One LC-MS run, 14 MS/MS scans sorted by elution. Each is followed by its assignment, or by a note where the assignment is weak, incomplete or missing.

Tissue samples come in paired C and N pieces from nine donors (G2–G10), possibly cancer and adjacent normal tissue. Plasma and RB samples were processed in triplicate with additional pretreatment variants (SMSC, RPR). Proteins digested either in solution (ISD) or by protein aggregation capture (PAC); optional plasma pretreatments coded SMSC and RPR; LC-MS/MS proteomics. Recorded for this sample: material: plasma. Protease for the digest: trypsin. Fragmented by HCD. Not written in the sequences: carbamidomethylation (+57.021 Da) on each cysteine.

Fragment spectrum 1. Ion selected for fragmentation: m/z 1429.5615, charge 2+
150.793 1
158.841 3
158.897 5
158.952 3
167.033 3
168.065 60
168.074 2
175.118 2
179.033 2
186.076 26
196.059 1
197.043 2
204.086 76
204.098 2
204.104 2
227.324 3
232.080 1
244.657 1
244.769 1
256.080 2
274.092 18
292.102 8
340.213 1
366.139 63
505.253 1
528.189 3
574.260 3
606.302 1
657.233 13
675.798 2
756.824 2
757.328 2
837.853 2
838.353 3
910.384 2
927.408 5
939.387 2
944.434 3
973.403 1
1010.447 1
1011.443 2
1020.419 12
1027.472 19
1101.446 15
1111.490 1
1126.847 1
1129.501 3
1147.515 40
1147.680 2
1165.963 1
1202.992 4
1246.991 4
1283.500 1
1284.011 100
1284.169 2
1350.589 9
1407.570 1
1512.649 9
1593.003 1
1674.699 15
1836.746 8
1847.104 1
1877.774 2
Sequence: HN(HexNAc4Hex5NeuAc1)STGCLR 90%
Fragment annotation:
ion	m/z
y1	175.118
y4	505.253
y5	606.302
oxonium HexNAc-2H2O	168.065
oxonium HexNAc-H2O	186.076
oxonium HexNAc	204.086
oxonium NeuAc-H2O	274.092
oxonium NeuAc	292.102
oxonium HexHexNAc	366.139
oxonium Hex2HexNAc	528.189
Y1²⁺	574.260
oxonium HexHexNAcNeuAc	657.233
Y2²⁺	675.798
Y3²⁺	756.824
Y4²⁺	837.853
Y0	944.434
Y1	1147.515
Y2	1350.589
Y3	1512.649
Y4	1674.699
Y5	1836.746
Y3²⁺ iso1	757.328
Y4²⁺ iso1	838.353

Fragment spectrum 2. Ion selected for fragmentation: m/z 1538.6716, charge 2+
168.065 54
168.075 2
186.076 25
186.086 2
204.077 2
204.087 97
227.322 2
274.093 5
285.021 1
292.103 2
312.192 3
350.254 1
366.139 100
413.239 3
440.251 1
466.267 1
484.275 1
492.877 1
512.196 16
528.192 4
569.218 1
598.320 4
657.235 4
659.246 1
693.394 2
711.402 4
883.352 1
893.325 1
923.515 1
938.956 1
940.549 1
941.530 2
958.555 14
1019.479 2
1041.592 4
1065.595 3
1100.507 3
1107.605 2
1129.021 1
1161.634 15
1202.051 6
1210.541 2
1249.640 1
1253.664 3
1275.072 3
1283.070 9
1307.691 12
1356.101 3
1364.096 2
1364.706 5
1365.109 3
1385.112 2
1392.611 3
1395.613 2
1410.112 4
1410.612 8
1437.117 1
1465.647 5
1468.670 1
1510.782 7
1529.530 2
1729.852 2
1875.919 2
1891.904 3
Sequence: TPLTANITK carrying about 2118 Da of N-glycan of unsettled composition 90%
Fragment annotation:
ion	m/z
b3	312.192
b4	413.239
b5	484.275
b6	598.320
b7	711.402
b5-H2O	466.267
b7-H2O	693.394
oxonium HexNAc-2H2O	168.065
oxonium HexNAc-H2O	186.076
oxonium HexNAc	204.087
oxonium HexHexNAc	366.139
oxonium HexHexNAcFuc	512.196
oxonium Hex2HexNAc	528.192
Y0	958.555
Y1	1161.634
Y1+Fuc	1307.691
Y2	1364.706
Y2+Fuc	1510.782
int. AN	186.086

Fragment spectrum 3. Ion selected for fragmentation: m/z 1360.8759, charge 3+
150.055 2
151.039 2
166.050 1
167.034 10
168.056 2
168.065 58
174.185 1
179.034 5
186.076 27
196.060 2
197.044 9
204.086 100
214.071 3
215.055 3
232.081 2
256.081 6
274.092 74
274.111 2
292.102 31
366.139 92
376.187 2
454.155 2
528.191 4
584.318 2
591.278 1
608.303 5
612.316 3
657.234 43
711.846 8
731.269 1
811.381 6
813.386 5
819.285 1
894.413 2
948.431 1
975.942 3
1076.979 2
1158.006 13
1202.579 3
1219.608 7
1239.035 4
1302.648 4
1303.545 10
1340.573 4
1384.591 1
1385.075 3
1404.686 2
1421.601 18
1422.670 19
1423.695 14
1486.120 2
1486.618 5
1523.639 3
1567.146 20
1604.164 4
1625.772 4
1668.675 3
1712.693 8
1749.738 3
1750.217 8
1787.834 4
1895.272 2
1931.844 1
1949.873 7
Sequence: EVFVHPN(HexNAc5Hex6NeuAc3)YSK 90%
Fragment annotation:
ion	m/z
y5	608.303
b3	376.187
b5	612.316
y5-NH3	591.278
a5	584.318
oxonium HexNAc-2H2O	168.065
oxonium HexNAc-H2O	186.076
oxonium HexNAc	204.086
oxonium NeuAc-H2O	274.092
oxonium NeuAc	292.102
oxonium HexHexNAc	366.139
oxonium Hex2HexNAc	528.191
oxonium HexHexNAcNeuAc	657.234
Y1²⁺	711.846
Y2²⁺	813.386
Y3²⁺	894.413
Y0	1219.608
Y1	1422.670
Y2	1625.772
Y3	1787.834
Y4	1949.873

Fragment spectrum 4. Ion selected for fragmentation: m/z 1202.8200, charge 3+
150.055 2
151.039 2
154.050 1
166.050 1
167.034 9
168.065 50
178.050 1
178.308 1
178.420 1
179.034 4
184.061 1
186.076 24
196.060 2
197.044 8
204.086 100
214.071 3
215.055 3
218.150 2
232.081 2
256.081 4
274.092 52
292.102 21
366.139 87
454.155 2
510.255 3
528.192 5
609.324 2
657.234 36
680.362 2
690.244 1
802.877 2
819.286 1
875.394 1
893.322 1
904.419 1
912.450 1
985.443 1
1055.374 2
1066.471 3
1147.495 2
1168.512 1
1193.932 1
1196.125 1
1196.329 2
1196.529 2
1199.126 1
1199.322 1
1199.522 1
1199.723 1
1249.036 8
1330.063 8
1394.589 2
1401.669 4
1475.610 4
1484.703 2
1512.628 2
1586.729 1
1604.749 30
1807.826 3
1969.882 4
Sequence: FLN(HexNAc4Hex5NeuAc2)DTMAVYEAK 90%
Fragment annotation:
ion	m/z
y2	218.150
y4	510.255
y5	609.324
y6	680.362
y8	912.450
b8-NH3	875.394
oxonium HexNAc-2H2O	168.065
oxonium HexNAc-H2O	186.076
oxonium HexNAc	204.086
oxonium NeuAc-H2O	274.092
oxonium NeuAc	292.102
oxonium HexHexNAc	366.139
oxonium Hex2HexNAc	528.192
oxonium HexHexNAcNeuAc	657.234
Y1²⁺	802.877
Y2²⁺	904.419
Y3²⁺	985.443
Y4²⁺	1066.471
Y5²⁺	1147.495
Y0	1401.669
Y1	1604.749
Y2	1807.826
Y3	1969.882

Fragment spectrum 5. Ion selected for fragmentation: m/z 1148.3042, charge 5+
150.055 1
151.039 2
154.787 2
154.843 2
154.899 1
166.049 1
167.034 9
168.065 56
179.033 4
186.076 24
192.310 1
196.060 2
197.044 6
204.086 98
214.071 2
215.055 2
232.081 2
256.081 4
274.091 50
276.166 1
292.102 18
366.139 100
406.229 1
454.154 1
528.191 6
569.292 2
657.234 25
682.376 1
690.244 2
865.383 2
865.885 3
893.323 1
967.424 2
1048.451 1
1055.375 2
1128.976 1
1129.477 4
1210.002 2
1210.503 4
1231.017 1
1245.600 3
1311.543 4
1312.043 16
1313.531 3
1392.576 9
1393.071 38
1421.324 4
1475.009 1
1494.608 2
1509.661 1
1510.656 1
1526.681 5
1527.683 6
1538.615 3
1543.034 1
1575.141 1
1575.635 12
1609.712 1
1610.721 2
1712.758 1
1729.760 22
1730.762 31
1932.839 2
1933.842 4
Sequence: unidentified

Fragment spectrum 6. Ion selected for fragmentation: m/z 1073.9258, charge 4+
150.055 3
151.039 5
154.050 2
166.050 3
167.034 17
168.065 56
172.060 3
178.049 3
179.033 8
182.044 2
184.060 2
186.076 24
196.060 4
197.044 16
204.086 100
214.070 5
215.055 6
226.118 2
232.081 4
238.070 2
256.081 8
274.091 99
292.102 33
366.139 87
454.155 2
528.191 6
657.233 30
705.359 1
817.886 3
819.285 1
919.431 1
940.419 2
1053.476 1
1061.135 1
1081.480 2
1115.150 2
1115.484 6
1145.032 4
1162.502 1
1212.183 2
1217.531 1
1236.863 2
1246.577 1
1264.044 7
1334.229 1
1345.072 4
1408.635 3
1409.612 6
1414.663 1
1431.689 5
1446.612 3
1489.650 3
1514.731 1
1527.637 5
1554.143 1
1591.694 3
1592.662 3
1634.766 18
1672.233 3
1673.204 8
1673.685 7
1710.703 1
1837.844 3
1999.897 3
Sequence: no confident match

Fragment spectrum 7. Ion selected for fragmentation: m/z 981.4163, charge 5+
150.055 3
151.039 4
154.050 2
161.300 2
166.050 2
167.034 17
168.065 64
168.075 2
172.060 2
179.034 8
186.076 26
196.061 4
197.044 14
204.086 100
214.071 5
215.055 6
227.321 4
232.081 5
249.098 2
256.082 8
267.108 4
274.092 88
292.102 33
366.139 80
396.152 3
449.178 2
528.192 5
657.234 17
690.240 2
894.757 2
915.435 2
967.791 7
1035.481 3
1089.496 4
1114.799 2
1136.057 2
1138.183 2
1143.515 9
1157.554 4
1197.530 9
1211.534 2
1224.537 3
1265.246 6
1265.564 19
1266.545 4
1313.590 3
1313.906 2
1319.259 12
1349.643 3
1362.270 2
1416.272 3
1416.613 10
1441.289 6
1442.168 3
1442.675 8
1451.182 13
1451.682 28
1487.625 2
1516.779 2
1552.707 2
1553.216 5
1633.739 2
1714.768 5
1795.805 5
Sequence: no confident match

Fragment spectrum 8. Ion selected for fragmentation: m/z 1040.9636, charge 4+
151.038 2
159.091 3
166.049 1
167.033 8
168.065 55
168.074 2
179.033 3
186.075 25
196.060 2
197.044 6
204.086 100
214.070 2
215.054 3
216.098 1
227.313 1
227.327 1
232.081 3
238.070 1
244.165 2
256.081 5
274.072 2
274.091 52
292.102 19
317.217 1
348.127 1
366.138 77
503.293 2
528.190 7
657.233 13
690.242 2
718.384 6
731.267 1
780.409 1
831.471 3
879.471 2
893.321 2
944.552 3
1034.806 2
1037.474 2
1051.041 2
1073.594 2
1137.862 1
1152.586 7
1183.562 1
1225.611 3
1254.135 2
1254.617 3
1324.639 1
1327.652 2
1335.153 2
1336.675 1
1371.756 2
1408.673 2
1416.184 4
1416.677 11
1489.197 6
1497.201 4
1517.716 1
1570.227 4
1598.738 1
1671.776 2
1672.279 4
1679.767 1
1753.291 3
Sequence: VLSN(HexNAc4Hex5Fuc1NeuAc1)NSDANLELINTWVAK 90%
Fragment annotation:
ion	m/z
y3	317.217
y4	503.293
y6	718.384
y7	831.471
y8	944.552
y9	1073.594
y12	1371.756
oxonium HexNAc-2H2O	168.065
oxonium HexNAc-H2O	186.075
oxonium HexNAc	204.086
oxonium NeuAc-H2O	274.091
oxonium NeuAc	292.102
oxonium HexHexNAc	366.138
oxonium Hex2HexNAc	528.190
oxonium HexHexNAcNeuAc	657.233
Y0²⁺	1051.041
Y1²⁺	1152.586
Y1+Fuc²⁺	1225.611
Y3²⁺	1335.153
Y4²⁺	1416.184
Y5²⁺	1497.201
int. NT	216.098
imm. W	159.091
Y4²⁺ iso1	1416.677

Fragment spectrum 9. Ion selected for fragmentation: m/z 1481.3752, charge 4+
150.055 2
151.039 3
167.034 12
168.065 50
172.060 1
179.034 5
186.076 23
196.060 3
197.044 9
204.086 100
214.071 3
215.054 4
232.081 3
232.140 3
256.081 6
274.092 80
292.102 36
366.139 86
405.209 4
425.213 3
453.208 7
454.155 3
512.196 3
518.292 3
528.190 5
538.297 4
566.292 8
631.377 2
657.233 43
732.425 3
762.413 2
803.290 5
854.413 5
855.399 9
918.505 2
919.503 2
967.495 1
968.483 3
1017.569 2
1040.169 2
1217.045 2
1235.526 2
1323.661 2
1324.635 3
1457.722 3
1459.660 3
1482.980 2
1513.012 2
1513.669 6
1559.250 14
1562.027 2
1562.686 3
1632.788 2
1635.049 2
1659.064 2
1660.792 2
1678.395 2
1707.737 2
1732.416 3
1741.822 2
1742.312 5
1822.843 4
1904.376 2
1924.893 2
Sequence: no peptide assigned

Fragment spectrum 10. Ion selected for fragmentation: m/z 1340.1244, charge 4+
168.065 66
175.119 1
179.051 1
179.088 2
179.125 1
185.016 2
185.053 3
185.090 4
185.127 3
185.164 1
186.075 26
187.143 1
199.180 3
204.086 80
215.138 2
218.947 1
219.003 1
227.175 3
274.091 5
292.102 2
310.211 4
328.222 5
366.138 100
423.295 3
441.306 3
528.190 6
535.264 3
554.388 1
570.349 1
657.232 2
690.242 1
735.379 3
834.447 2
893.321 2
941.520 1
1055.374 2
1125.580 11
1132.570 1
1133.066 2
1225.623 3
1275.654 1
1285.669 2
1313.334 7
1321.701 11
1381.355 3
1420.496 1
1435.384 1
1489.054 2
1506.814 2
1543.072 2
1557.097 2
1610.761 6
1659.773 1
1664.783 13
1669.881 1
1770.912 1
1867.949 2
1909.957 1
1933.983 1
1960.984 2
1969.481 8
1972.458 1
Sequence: IITILEEEMNVSVCGLYTYGKPVPGHVTVSICR, glycosylated (about 1623 Da of glycan, composition uncertain) 90%
Fragment annotation:
ion	m/z
y1	175.119
y4	535.264
y6	735.379
y7	834.447
y10	1125.580
y12	1321.701
y14	1506.814
y15	1669.881
y16	1770.912
y17	1933.983
y20²⁺	1132.570
y22²⁺	1225.623
b2	227.175
b3	328.222
b4	441.306
b5	554.388
b8	941.520
b11	1285.669
b3-H2O	310.211
b4-H2O	423.295
a2	199.180
oxonium HexNAc-2H2O	168.065
oxonium HexNAc-H2O	186.075
oxonium HexNAc	204.086
oxonium HexHexNAc	366.138
oxonium Hex2HexNAc	528.190
Y1³⁺	1313.334
Y4³⁺	1489.054
Y5³⁺	1543.072
Y0²⁺	1867.949
Y1²⁺	1969.481
int. IT-CO	187.143
int. IT	215.138
y20²⁺ iso1	1133.066

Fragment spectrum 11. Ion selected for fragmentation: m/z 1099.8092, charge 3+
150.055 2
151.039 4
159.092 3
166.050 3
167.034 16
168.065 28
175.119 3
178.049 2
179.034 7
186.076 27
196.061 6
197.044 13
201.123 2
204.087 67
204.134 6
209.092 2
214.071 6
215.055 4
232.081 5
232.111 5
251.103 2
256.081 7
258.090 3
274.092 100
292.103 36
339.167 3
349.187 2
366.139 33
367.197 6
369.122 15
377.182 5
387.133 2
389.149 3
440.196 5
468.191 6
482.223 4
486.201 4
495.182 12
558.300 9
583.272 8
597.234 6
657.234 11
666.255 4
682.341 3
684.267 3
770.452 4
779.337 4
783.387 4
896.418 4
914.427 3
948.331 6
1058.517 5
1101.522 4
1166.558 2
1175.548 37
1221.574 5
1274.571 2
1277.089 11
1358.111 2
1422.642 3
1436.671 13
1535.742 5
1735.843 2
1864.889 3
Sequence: EPCVESLVSQYFQTVTDYGK + O-linked sugar of composition HexNAc1Hex1NeuAc2 (+947.323 Da) (site open) 90%
Fragment annotation:
ion	m/z
y2	204.134
y3	367.197
y4	482.223
y5	583.272
y6	682.341
y7	783.387
y9	1058.517
y10	1221.574
y12	1436.671
y13	1535.742
y15	1735.843
y16	1864.889
b3	387.133
b4	486.201
b8	914.427
y3-H2O	349.187
b2-H2O	209.092
b3-H2O	369.122
b4-H2O	468.191
b5-H2O	597.234
b6-H2O	684.267
b8-H2O	896.418
b11-H2O	1274.571
oxonium HexNAc-2H2O	168.065
oxonium HexNAc-H2O	186.076
oxonium HexNAc	204.087
oxonium NeuAc-H2O	274.092
oxonium NeuAc	292.103
oxonium HexHexNAc	366.139
oxonium HexHexNAcNeuAc	657.234
Y0²⁺	1175.548
Y1²⁺	1277.089
int. SL	201.123
int. PC	258.090
int. FQT	377.182
int. CVE	389.149

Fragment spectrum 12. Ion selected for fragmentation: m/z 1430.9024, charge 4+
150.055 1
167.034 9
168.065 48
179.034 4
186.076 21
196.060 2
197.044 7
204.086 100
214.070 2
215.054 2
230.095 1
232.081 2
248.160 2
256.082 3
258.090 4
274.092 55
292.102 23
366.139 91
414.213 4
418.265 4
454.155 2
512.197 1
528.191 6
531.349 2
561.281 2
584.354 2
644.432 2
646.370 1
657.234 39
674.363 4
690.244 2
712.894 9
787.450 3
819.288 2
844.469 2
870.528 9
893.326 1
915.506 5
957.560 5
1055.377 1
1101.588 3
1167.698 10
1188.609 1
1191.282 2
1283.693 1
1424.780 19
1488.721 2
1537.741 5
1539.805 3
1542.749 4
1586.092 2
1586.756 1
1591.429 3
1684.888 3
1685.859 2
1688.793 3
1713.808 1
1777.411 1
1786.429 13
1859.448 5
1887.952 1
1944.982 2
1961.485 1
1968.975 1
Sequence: LYHFLLGAWSLN(HexNAc4Hex5Fuc1NeuAc2)ATELDPCPLSPELLGLTK as its M+1 isotope 90%
Fragment annotation:
ion	m/z
y2	248.160
y4	418.265
y5	531.349
y6	644.432
y8	870.528
y9	957.560
y11	1167.698
y11²⁺	584.354
y13	1424.780
y13²⁺	712.894
y14	1539.805
b3	414.213
b4	561.281
b5	674.363
b6	787.450
b7	844.469
b8	915.506
b9	1101.588
b10	1188.609
b17	1944.982
b11-H2O	1283.693
a5	646.370
oxonium HexNAc-2H2O	168.065
oxonium HexNAc-H2O	186.076
oxonium HexNAc	204.086
oxonium NeuAc-H2O	274.092
oxonium NeuAc	292.102
oxonium HexHexNAc	366.139
oxonium HexHexNAcFuc	512.197
oxonium Hex2HexNAc	528.191
oxonium HexHexNAcNeuAc	657.234
Y1³⁺	1191.282
Y0²⁺	1684.888
Y1²⁺	1786.429
Y1+Fuc²⁺	1859.448
Y2²⁺	1887.952
Y3²⁺	1968.975
int. PC-CO	230.095
int. PC	258.090

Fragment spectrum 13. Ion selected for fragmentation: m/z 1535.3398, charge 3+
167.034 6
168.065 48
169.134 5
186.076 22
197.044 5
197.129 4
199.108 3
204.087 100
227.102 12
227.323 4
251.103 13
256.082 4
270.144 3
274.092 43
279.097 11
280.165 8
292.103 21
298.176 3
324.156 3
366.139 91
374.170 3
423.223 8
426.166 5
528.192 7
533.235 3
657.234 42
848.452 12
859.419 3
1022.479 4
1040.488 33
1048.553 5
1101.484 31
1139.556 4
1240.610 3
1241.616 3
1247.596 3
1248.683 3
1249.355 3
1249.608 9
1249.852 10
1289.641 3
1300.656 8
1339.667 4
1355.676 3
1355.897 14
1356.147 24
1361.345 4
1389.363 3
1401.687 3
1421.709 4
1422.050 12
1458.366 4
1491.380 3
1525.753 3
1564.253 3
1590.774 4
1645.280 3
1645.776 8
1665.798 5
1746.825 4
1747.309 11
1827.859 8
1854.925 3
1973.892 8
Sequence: no peptide assigned

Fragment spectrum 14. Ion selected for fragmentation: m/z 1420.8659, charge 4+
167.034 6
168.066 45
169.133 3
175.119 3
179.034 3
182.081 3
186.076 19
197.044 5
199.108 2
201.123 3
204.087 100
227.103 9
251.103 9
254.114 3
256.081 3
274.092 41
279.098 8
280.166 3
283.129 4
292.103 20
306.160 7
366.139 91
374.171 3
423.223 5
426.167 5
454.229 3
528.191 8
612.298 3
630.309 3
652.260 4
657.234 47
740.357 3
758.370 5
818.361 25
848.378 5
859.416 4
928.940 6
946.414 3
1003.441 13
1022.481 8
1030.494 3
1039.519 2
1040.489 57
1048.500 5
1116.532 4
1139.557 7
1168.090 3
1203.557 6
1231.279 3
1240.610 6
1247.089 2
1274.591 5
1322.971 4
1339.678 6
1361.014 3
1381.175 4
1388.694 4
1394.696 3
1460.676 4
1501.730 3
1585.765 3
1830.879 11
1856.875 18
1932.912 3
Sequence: none found